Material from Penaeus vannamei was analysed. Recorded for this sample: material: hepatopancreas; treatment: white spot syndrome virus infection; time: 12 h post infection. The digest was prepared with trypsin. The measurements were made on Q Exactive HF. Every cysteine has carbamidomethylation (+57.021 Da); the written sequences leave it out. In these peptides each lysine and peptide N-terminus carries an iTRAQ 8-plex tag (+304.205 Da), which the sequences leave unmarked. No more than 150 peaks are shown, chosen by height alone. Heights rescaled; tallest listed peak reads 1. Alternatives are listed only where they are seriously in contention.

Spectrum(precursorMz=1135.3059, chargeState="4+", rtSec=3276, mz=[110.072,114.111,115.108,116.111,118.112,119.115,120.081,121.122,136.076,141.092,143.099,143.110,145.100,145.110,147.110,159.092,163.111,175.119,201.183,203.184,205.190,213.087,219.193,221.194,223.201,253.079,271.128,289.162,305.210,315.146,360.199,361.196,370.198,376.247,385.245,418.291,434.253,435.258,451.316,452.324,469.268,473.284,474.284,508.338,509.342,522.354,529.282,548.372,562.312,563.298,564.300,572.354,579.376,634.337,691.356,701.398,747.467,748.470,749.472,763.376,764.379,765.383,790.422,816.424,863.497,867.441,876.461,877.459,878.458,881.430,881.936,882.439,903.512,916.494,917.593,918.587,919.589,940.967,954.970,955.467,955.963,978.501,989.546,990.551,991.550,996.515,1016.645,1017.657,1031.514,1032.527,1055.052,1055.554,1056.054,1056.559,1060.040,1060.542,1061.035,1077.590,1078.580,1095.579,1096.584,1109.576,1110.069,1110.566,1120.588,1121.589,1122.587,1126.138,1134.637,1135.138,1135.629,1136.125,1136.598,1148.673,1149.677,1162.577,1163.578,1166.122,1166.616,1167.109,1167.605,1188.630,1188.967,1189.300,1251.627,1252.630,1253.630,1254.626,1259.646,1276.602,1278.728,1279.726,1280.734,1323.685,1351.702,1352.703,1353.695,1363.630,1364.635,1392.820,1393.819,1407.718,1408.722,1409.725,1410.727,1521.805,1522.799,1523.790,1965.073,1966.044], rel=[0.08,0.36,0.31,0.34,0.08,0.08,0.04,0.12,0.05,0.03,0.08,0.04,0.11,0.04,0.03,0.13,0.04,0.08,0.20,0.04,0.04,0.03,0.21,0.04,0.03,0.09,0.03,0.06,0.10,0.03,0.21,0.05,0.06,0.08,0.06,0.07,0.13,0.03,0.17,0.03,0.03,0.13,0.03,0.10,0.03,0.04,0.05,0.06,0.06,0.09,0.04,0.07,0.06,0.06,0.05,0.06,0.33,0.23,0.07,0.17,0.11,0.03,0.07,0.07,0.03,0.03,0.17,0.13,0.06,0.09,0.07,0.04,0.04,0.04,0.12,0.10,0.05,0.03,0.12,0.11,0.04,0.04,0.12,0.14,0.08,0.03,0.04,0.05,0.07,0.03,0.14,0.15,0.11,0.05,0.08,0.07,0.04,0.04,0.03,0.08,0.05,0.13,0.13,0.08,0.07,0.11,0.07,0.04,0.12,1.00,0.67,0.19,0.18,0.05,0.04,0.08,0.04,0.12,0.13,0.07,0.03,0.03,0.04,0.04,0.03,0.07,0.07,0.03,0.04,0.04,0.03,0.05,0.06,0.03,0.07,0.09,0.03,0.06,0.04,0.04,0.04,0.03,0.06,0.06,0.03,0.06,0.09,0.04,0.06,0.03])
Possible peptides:
#1 AADEVISGDLYGEHFPLVIWQTGSGTQSNMNTNEVIANR (confidence 99%)
Modifications: only the fixed ones; Elemental formula: C190[13C]7H305N54[15N]O66S; Monoisotopic mass: 4537.2127 Da; Precursor error: -4.0 ppm; Matched intensity: 32%; Bonds covered: 19 of 38; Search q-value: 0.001; Protein match: fumarate hydratase (C7M84_014327, A0A3R7MKT2); Position in protein: 113-151; Observed mass: 4537.194 Da; Residues the ladder does not order: A2-D3, G8-D9, L10-H14, P16-L17, W20-N31, T32-N33
Fragment matches: 175.119: y1, 289.162: y2, 360.199: y3, 473.284: y4, 572.354: y5, 701.398: y6, 916.494: y8, 376.247: b1, 562.312: b3, 691.356: b4, 790.422: b5, 903.512: b6, 990.551: b7, 1162.577: b9, 881.430: b14++, 954.970: b15++, 1060.040: b17++, 1109.576: b18++, 1166.122: b19++, 529.282: IWQT internal, 110.072: imm(H), 136.076: imm(Y), 159.092: imm(W), 114.111: tag reporter, 115.108: tag reporter, 116.111: tag reporter, 118.112: tag reporter, 119.115: tag reporter, 121.122: tag reporter, 474.284: y4 iso1, 881.936: b14++ iso1, 882.439: b14++ iso2, 955.467: b15++ iso1, 955.963: b15++ iso2, 991.550: b7 iso1, 1060.542: b17++ iso1, 1061.035: b17++ iso2, 1110.069: b18++ iso1, 1110.566: b18++ iso2, 1163.578: b9 iso1, 1166.616: b19++ iso1, 1167.109: b19++ iso2, 1167.605: b19++ iso3
Apparently also in the isolation window: EEAEIIMMVGLPAAGK (2+), giving 451.316: y1, 508.338: y2, 563.298: b2, 579.376: y3, 634.337: b3, 747.467: y5, 763.376: b4, 876.461: b5, 989.546: b6, 1016.645: y8, 1120.588: b7, 1251.627: b8, 1278.728: y10, 1407.718: b10